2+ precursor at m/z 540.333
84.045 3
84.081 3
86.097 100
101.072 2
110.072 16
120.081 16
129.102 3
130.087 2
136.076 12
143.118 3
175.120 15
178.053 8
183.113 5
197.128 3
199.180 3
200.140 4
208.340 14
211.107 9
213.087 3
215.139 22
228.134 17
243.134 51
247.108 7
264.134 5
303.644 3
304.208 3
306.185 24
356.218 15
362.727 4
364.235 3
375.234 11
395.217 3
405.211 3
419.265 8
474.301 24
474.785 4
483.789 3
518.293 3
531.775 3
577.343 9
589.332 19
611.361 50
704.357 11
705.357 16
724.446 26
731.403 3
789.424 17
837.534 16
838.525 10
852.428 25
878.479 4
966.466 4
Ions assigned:
m/z 175.12: y(1)+ +R
m/z 375.23: y(3)+ +LS
m/z 474.30: y(4)+ +V
m/z 611.36: y(5)+ +H
m/z 306.19: y(5)++
m/z 724.45: y(6)+ +I
m/z 362.73: y(6)++
m/z 837.53: y(7)+ +L
m/z 419.27: y(7)++
m/z 483.79: y(8)++ +E
m/z 243.13: b(2)+ +LE
m/z 356.22: b(3)+ +L
m/z 474.79: y(8)-H2O++
m/z 215.14: a(2)+
m/z 364.24: LIH internal
m/z 84.05: E-H2O immonium
m/z 86.10: L/I immonium
m/z 110.07: H immonium
ID: LELIHVLSR [99%]
Modified residues: none
Formula: C49H86N14O13
Explained intensity: 61%
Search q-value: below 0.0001
Protein's organism: Amycolatopsis mediterranei
Precursor neutral mass: 1078.651 Da
Order taken from the database: L7-S8
Apparently also in the isolation window: LNFDALTER, charge 2, m/z 539.78; its peaks: b(2)+ 228.13, y(3)+ 405.21, y(4)+ 518.29, y(5)+ 589.33, y(6)+ 704.36

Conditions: Taxon: Amycolatopsis mediterranei S699. The sample: material: cells. Enzymatic digestion was performed using trypsin. Measurements were performed with Q Exactive as the instrument.